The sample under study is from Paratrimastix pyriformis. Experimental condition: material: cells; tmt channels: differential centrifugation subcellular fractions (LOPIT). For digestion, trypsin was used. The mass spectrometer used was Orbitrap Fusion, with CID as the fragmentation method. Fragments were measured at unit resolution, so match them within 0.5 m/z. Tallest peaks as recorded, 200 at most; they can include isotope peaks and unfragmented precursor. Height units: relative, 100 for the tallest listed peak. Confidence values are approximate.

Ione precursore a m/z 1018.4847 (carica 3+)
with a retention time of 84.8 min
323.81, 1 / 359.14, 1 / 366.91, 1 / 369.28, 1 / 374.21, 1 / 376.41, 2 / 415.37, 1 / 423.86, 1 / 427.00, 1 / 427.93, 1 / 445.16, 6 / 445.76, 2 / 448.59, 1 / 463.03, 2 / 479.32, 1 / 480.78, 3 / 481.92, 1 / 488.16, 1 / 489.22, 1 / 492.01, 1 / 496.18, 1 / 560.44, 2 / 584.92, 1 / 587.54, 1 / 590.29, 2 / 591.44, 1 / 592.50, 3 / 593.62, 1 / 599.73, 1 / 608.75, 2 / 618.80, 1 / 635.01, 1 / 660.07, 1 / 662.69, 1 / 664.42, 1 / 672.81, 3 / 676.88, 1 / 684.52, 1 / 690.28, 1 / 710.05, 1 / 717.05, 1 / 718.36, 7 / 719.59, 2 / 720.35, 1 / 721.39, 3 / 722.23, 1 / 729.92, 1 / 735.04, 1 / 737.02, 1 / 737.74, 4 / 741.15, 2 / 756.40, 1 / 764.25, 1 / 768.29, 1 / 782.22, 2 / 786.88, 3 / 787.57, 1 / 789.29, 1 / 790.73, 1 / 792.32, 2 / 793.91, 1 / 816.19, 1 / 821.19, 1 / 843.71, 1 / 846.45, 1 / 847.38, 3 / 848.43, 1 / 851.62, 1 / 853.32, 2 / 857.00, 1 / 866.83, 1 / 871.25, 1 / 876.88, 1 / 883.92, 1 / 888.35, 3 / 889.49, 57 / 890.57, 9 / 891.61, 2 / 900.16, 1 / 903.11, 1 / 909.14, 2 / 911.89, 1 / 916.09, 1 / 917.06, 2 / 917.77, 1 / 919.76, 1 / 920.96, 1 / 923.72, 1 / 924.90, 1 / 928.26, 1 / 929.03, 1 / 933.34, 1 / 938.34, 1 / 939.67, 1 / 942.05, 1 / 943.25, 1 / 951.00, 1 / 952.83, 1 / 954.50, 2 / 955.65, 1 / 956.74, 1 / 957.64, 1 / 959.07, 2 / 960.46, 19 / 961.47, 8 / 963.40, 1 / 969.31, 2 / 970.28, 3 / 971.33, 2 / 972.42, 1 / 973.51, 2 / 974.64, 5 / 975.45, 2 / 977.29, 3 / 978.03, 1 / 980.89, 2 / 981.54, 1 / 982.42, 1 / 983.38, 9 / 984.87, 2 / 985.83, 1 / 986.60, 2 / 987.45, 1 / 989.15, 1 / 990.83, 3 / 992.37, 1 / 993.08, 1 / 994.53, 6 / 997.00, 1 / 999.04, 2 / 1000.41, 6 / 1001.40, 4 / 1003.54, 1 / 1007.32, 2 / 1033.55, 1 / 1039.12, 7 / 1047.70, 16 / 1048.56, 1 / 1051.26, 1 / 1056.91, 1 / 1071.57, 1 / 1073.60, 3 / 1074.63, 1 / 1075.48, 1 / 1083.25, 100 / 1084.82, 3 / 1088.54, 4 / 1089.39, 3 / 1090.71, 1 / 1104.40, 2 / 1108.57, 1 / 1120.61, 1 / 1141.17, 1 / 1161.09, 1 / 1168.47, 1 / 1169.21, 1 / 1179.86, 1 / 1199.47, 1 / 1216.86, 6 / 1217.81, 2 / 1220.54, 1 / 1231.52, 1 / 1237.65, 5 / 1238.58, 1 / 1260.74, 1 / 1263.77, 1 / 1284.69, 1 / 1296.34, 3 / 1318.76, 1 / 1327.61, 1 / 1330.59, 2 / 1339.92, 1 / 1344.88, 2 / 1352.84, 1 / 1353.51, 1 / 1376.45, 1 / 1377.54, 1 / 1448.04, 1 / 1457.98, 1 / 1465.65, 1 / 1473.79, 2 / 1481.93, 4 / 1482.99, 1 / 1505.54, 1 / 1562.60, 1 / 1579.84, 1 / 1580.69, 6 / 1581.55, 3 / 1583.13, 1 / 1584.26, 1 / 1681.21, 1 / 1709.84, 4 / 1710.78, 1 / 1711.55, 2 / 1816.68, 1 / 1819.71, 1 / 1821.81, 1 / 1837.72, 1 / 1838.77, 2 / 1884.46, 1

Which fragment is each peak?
{"592.50": "y3", "721.39": "y4", "889.49": "y6", "960.46": "y7", "480.78": "y7²⁺", "1088.54": "y8", "1344.88": "y10", "672.81": "y10²⁺", "1473.79": "y11", "786.88": "y12²⁺", "909.14": "y14²⁺", "590.29": "b3", "718.36": "b4", "847.38": "b5", "994.53": "b6", "1237.65": "b8", "1580.69": "b11", "1709.84": "b12", "983.38": "b14²⁺", "1047.70": "b15²⁺", "1083.25": "b16²⁺", "1296.34": "b20²⁺", "974.64": "b14-H2O²⁺", "591.44": "b3 isotope", "593.62": "y3 isotope", "722.23": "y4 isotope", "848.43": "b5 isotope", "890.57": "y6 isotope", "961.47": "y7 isotope", "1089.39": "y8 isotope", "1238.58": "b8 isotope", "1581.55": "b11 isotope", "1710.78": "b12 isotope"}

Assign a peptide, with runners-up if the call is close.
(tmt)-NFVQEM(ox)NEDEVEQQQAPAEESK(tmt) 99%